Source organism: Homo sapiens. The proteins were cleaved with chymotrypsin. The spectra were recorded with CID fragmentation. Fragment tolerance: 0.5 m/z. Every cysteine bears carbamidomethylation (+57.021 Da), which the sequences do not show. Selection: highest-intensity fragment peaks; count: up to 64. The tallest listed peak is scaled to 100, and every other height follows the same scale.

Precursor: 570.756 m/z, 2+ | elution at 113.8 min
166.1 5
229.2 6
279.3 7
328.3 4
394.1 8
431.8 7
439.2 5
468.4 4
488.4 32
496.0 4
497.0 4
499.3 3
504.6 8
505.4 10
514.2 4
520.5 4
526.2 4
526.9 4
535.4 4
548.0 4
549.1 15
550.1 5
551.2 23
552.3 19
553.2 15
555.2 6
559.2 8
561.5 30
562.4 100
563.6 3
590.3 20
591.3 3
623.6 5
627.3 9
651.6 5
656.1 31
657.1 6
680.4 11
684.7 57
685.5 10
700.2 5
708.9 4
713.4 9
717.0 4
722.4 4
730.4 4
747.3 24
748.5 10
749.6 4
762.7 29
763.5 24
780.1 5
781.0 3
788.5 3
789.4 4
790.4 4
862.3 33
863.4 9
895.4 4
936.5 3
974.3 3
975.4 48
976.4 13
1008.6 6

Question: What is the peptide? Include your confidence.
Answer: FQDCPVDLF (99%)

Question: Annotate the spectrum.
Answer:
166.1  y1
279.3  y2
394.1  y3
551.2  b4
561.5  precursor-18^2+
590.3  y5
591.3  y5 iso1
730.4  b6-17
747.3  b6
748.5  b6 iso1
862.3  b7
863.4  b7 iso1
975.4  b8